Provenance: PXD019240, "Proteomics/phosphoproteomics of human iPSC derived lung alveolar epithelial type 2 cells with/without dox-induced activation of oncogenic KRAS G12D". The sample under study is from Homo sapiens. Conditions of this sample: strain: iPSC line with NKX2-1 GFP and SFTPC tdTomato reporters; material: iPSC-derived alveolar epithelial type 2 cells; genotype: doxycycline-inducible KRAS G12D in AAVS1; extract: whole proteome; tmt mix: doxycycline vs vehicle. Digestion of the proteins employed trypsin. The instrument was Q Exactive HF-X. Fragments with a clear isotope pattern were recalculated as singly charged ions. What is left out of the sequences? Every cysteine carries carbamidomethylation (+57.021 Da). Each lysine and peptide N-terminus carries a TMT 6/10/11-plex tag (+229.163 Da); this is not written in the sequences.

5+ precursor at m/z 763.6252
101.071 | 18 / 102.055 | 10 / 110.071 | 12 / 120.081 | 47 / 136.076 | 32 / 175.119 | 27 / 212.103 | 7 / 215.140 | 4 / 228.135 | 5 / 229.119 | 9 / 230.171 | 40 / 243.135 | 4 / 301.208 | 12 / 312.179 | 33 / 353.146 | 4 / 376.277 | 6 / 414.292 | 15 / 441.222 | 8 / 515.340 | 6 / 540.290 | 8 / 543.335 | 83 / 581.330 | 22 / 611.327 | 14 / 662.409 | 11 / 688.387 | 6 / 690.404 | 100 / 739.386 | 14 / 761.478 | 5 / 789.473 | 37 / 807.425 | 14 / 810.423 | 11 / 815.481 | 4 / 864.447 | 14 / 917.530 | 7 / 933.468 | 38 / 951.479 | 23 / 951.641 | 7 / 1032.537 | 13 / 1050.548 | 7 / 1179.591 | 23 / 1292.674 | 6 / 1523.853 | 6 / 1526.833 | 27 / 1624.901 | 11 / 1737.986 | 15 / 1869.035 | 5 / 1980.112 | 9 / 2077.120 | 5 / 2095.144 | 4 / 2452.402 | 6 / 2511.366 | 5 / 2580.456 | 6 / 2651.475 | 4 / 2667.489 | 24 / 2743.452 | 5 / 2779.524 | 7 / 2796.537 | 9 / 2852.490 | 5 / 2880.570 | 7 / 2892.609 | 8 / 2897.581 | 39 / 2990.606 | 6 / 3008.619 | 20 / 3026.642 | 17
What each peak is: 690.404 is b4; 543.335 is b3; 120.081 is imm F; 230.171 is cleaved tag; 2897.581 is y21; 789.473 is b5; 312.179 is y2; 175.119 is y1; 2667.489 is y19; 3008.619 is y22-NH3; 101.071 is imm Q; 1737.986 is y13; 414.292 is b2; 611.327 is y5; 739.386 is y6; 301.208 is b1; 110.071 is imm H; 1624.901 is y12; 810.423 is y7; 662.409 is a4; 102.055 is imm E; 229.119 is internal-DL; 2796.537 is y20; 1980.112 is y15; 441.222 is y3; 540.290 is y4; 2880.570 is y21-NH3; 917.530 is b6; 2779.524 is y20-NH3; 688.387 is internal-SQKD; 515.340 is a3; 2580.456 is y18; 2452.402 is y17; 1523.853 is y11; 228.135 is internal-VQ; 761.478 is a5; 2077.120 is b14; 2095.144 is y16; 215.140 is internal-IT; 243.135 is internal-LE
Rank 1: ALEFVQTESQKDLEITKENLAQAVEHR - 99%
Modifications: only the fixed ones
Theoretical neutral mass: 3813.0881 Da
Precursor mass error: +0.4 ppm
Bonds covered: 22 of 26
Taxon: Homo sapiens
Measured neutral mass: 3813.090 Da